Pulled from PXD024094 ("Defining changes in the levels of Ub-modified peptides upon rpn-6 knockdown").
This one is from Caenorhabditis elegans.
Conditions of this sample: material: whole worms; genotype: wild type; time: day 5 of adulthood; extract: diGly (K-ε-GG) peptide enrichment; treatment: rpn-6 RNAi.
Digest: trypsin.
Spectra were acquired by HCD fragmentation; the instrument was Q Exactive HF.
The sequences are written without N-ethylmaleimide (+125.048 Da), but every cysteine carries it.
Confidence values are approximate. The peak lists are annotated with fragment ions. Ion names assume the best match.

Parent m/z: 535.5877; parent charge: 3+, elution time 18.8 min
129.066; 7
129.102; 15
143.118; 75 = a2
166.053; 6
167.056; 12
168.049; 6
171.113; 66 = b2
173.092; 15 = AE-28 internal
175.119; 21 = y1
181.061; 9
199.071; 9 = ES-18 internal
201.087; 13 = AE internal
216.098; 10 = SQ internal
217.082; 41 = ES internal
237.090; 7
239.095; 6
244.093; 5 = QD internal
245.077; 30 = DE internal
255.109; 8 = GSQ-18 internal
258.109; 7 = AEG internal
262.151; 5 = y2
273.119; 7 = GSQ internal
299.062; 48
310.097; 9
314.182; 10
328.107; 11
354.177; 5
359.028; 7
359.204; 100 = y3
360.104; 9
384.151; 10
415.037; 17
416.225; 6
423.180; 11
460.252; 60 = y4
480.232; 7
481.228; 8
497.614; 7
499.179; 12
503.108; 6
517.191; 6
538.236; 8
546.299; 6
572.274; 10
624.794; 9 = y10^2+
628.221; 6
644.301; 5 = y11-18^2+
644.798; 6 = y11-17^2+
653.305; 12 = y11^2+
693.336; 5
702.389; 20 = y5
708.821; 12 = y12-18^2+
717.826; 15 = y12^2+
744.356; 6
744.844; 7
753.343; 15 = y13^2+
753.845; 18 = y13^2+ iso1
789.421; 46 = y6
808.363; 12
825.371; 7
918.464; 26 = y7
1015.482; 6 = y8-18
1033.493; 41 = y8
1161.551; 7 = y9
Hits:
* VAEGSQDESK[GG]TPSR [very strong, 99%]
Formula: C63H105N21O28; Theoretical neutral mass: 1603.7438 Da; Explained intensity: 69%; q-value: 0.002; Order taken from the database: none